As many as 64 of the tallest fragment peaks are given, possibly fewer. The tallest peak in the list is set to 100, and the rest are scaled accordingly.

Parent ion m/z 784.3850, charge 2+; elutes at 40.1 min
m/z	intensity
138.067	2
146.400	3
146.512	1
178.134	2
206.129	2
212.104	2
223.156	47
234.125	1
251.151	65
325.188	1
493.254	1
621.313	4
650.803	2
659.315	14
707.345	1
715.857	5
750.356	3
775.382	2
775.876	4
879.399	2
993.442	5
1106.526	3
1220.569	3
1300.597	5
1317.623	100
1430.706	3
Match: HLPNLNEEQRNGF, 99%
Mods: none; Formula: C67H102N22O22; Calculated monoisotopic mass: 1566.7539 Da; Error: +1.0 ppm; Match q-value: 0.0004; Protein: Immunoglobulin G-binding protein A (spa, P38507); Location: 229-241; Taxon: Staphylococcus aureus; Order not shown by the fragments: R10-F13
Annotation:
1317.623: y11
251.151: b2
223.156: a2
659.315: y11++
715.857: y12++
993.442: y8
1300.597: y11-NH3
775.876: precursor-NH3++
621.313: y5
1106.526: y9
1430.706: y12
1220.569: y10
750.356: y6
650.803: y11-NH3++
879.399: y7
212.104: int PN
775.382: precursor-H2O++
325.188: int LPN
493.254: y4
707.345: y12-NH3++

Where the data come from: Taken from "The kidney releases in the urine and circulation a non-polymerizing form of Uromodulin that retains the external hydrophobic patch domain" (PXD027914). Source organism: Homo sapiens. Recorded for this sample: method: Orbitrap Fusion Lumos, chymotrypsin digest, EThcD. The protease here was chymotrypsin. The spectra were recorded with HCD fragmentation.